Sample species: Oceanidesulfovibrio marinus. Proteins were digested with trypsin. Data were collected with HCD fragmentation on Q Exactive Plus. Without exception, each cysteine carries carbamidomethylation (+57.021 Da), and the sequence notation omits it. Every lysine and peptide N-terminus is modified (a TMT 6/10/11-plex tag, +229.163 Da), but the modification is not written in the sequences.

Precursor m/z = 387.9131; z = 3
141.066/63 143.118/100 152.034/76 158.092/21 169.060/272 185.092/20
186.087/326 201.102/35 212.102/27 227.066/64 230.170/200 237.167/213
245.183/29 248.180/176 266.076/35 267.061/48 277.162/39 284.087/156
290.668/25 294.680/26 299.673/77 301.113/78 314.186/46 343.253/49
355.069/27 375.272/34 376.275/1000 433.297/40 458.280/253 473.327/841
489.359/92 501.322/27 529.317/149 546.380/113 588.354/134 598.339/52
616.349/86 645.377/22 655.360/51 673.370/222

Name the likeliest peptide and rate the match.
LDASGLK
Estimated confidence: 0.99

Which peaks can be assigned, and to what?
230.170 [cleaved tag], 245.183 [y2^2], 343.253 [b1], 376.275 [y1], 458.280 [b2], 489.359 [y2], 501.322 [a3], 529.317 [b3], 546.380 [y3], 588.354 [a4], 598.339 [b4-H2O], 616.349 [b4], 645.377 [a5], 655.360 [b5-H2O], 673.370 [b5]

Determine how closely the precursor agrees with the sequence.
The theoretical m/z is 387.9130, which gives an error of +0.3 ppm.